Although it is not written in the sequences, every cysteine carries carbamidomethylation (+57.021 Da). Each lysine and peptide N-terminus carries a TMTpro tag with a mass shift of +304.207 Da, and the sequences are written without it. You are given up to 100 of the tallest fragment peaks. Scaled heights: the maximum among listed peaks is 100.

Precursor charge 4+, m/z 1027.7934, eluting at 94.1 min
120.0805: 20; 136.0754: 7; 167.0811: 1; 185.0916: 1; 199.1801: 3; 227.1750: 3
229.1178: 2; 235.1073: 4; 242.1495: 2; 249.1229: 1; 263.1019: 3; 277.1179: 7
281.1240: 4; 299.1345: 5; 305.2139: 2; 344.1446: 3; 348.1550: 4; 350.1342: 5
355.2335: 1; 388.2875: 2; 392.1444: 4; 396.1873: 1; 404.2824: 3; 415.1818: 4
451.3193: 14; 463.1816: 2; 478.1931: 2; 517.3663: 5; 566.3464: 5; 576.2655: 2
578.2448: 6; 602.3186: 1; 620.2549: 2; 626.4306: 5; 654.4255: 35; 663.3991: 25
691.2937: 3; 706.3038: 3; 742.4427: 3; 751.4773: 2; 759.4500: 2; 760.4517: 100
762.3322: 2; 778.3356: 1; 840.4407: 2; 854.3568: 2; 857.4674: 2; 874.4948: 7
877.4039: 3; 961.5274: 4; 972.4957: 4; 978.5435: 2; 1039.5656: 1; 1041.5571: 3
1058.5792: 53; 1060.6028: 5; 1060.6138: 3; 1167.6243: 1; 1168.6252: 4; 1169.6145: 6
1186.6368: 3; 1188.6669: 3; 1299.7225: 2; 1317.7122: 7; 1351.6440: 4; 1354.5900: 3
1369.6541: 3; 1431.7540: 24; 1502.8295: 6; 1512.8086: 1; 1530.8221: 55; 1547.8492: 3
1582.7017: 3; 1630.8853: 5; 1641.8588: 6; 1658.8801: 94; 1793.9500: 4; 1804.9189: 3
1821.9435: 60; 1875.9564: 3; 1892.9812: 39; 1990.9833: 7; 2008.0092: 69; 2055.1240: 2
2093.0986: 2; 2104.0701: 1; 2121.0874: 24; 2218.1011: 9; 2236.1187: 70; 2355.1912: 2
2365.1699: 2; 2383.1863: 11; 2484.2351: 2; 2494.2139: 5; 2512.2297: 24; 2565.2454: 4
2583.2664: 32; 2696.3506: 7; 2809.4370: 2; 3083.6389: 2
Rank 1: VLHPPPDQENVQYADLDFEAILLQPSNPPDK (99%)
Mods: only the fixed ones | Chemical formula: C174[13C]14H289N41[15N]4O57 | Mass error: -0.1 ppm | Cleavages seen: 28 of 30 | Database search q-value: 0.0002 | Neutral mass: 4107.144 Da
Fragment ions: Imm-F = 120.0805, Imm-Y = 136.0754, int(PS-H2O) = 167.0811, int(PS) = 185.0916, int(IL-CO) = 199.1801, int(IL) = 227.1750, int(DL) = 229.1178, int(YA) = 235.1073, int(LQ) = 242.1495, int(FE-CO) = 249.1229, int(DF) = 263.1019, int(FE) = 277.1179, int(PSN-H2O) = 281.1240, int(PSN) = 299.1345, cleaved tag = 305.2139, int(DLD) = 344.1446, int(FEA) = 348.1550, int(YAD) = 350.1342, int(LLQ) = 355.2335, int(DFE) = 392.1444, int(PSNP) = 396.1873, b1 = 404.2824, int(ADLD) = 415.1818, y1 = 451.3193, int(DFEA) = 463.1816, int(QYAD) = 478.1931, b2 = 517.3663, y2 = 566.3464, a3 = 626.4306, b3 = 654.4255, y3 = 663.3991, y4-H2O = 742.4427, b4 = 751.4773, y4 = 760.4517, y5-NH3 = 857.4674, y5 = 874.4948, y6 = 961.5274, y7-NH3 = 1041.5571, y7 = 1058.5792, b7 = 1060.6138, y8-H2O = 1168.6252, y8-NH3 = 1169.6145, y8 = 1186.6368, b8 = 1188.6669, y9 = 1299.7225, b9 = 1317.7122, b10 = 1431.7540, a11 = 1502.8295, b11-H2O = 1512.8086, b11 = 1530.8221, a12 = 1630.8853, b12-NH3 = 1641.8588, b12 = 1658.8801, a13 = 1793.9500, b13-NH3 = 1804.9189, b13 = 1821.9435, b14-NH3 = 1875.9564, b14 = 1892.9812, b15-NH3 = 1990.9833, b15 = 2008.0092, a16 = 2093.0986, b16-NH3 = 2104.0701, b16 = 2121.0874, b17-H2O = 2218.1011, b17 = 2236.1187, a18 = 2355.1912, b18-H2O = 2365.1699, b18 = 2383.1863, a19 = 2484.2351, b19-H2O = 2494.2139, b19 = 2512.2297, b20-H2O = 2565.2454, b20 = 2583.2664, b21 = 2696.3506, b22 = 2809.4370

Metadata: Biological source: Rattus norvegicus. Sample details: material: hippocampus; time: aged (70 weeks old at start); tmt mix: ethanol gavage and water gavage rats; fraction: 23. Proteolytic enzyme: trypsin. The instrument was Q Exactive HF.